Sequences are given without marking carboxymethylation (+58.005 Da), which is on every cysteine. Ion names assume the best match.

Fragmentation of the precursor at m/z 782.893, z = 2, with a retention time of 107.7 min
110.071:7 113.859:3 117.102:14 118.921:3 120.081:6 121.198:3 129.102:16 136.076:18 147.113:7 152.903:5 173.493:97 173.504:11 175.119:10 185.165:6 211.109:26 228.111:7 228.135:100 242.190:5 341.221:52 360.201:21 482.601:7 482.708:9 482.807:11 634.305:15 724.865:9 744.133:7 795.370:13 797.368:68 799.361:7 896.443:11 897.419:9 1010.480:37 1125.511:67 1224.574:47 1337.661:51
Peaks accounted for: 228.135: b2, 797.368: y6, 1125.511: y9, 341.221: b3, 1337.661: y11, 1224.574: y10, 1010.480: y8, 211.109: b2-NH3, 360.201: y3, 136.076: imm. Y, 634.305: y5, 896.443: y7, 175.119: y1
Ranking:
* VQLVDNVYCIGQR (confidence 99%)
Modifications: only the fixed ones; Molecular formula: C67H109N19O22S; Matched intensity: 66%; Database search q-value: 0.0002; Source protein: Cytoplasmic protein NCK2 (NCK2, O43639); Location: 335-347; Observed mass: 1563.771 Da

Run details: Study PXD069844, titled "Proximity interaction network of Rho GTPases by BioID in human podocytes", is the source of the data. The sample originates from Homo sapiens. The sample: material: immortalized podocytes, streptavidin pulldown; treatment: BioID bait Rac1; genotype: wild type. The peptides result from digestion with trypsin. Recorded on Orbitrap Fusion.